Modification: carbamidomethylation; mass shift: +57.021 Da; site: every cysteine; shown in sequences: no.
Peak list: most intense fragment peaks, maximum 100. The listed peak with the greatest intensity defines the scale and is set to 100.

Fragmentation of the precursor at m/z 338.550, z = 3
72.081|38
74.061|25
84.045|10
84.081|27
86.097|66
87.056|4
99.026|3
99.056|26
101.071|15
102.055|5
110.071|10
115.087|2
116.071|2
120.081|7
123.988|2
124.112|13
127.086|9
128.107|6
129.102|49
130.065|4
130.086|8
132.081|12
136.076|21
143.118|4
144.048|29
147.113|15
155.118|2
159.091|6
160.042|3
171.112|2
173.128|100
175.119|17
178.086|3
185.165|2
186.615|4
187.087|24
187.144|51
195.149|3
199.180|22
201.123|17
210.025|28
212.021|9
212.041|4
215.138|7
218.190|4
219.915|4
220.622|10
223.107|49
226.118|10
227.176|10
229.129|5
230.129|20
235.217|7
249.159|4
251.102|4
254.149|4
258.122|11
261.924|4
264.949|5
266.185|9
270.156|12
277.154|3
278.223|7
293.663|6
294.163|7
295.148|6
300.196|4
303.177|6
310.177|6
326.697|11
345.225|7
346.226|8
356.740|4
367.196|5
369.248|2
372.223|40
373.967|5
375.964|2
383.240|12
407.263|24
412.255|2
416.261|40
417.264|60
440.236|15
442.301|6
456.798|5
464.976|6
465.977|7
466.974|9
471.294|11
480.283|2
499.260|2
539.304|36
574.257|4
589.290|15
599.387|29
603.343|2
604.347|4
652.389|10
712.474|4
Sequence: TVTIKVPQK - high, 99%
Modified residues: none
Chemical formula: C46H84N12O13
Theoretical neutral mass: 1012.6281 Da
Bond coverage: 7 of 8
Measured neutral mass: 1012.628 Da
Assigned peaks:
V immonium	72.081
y1^2	74.061
Q-NH3 immonium	84.045
K-NH3 immonium	84.081
L/I immonium	86.097
Q immonium	101.071
y1-H2O	129.102
y1-NH3	130.086
y1	147.113
a2	173.128
y3^2	186.615
b2	201.123
y5^2	300.196
y6^2	356.740
y3	372.223
y7^2	407.263
int. VTIK	442.301
y8^2	456.798
y4	471.294
y5	599.387
y6	712.474

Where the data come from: organism=Homo sapiens. Recorded for this sample: strain: HEK293T; material: cells; genotype: FLAG-KAP1 overexpression. The peptides result from digestion with trypsin. The measurements used Q Exactive as the mass spectrometer and HCD for fragmentation.